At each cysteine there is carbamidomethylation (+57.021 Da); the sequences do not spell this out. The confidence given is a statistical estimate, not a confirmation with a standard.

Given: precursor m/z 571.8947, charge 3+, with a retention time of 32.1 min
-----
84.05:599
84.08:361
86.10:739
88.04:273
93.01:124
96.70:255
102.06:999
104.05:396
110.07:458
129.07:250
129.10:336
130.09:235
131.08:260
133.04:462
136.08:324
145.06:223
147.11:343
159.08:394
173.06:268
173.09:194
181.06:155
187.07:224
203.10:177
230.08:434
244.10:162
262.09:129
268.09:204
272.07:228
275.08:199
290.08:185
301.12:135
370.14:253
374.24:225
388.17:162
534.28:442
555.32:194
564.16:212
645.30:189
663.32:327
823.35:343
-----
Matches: {"DGGADGMSAECECNIK": "99%"}
Modified residues: only the fixed ones | Calculated mass: 1712.6440 Da | Mass error: +10.6 ppm | Matched intensity: 64% | Backbone bonds with an ion: 8 of 15 | Taxon: Homo sapiens | Observed mass: 1712.662 Da
Annotation:
immonium E-H2O	84.05
immonium K-NH3	84.08
immonium L/I	86.10
a1	88.04
immonium E	102.06
immonium M	104.05
y1-H2O	129.10
y1-NH3	130.09
immonium C(cam)	133.04
a2	145.06
y1	147.11
b2	173.06
b3	230.08
int(GAD)	244.10
b4	301.12
y3	374.24
int(CNI)	388.17
y4	534.28
int(CECN)	564.16
y5	663.32
y6	823.35

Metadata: The sample comes from Homo sapiens. Pooled skin (3 mg) lysed in RapiGest or ProteaseMAX in ammonium bicarbonate by sonication and heating; DTT reduction, iodoacetamide alkylation, trypsin digestion 3 or 16 h at 37 or 50 °C; analysed on a Q Exactive. Conditions of this sample: material: epidermal skin (pooled from donors); extract: ProteaseMAX surfactant; time: 16 h trypsin digestion; digestion temperature: 37 °C. The proteins underwent trypsin digestion. Measured on Q Exactive.